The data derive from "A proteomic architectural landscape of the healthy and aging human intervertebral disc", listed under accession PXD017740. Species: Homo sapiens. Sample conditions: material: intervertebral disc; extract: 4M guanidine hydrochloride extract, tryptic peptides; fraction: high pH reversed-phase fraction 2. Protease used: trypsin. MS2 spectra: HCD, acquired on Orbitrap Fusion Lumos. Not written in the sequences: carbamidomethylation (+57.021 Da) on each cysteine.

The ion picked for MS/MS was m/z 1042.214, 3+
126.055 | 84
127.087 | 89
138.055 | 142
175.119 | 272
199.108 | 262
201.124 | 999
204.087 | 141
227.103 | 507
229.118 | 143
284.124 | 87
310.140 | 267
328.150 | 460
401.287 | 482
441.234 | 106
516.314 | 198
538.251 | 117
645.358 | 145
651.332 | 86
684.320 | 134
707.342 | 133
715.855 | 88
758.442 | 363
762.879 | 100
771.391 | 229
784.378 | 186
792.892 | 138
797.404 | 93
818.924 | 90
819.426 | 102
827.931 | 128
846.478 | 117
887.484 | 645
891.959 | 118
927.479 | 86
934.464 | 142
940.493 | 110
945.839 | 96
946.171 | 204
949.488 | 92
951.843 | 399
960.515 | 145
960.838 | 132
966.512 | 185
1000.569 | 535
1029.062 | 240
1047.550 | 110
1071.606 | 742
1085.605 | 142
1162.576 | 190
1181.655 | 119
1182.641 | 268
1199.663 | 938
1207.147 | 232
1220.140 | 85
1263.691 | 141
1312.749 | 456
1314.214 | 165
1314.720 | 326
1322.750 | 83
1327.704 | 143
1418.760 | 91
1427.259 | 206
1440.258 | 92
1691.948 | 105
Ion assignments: -
Call: unknown